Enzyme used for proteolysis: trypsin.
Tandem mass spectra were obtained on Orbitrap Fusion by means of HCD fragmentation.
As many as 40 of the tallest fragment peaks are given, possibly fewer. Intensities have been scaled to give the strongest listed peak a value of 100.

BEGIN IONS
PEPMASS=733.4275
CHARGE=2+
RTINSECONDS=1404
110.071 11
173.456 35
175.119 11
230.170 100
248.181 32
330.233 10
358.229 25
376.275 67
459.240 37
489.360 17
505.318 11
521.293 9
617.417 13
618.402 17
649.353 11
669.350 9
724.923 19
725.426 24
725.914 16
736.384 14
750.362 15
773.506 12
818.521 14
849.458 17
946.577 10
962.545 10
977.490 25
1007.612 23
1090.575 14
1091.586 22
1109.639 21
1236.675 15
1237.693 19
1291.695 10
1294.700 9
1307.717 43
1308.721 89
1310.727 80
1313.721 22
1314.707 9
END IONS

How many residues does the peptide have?
10 residues long.

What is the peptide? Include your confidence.
[TMT6plex]-GGDSFGVQIK[TMT6plex]
Confidence: 0.99

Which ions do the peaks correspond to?
230.170: tag ion
376.275: y1+
459.240: b3+
489.360: y2+
617.417: y3+
750.362: b6+
773.506: y5+
977.490: b8+
1007.612: y7+
1090.575: b9+

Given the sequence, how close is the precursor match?
The m/z should be 733.4244 in theory, so the error is +4.2 ppm.

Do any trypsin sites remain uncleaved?
There are none.

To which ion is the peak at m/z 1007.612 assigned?
The peak at m/z 1007.612 comes from y7+, that is, the last 7 residues (SFGVQIK), charge 1+.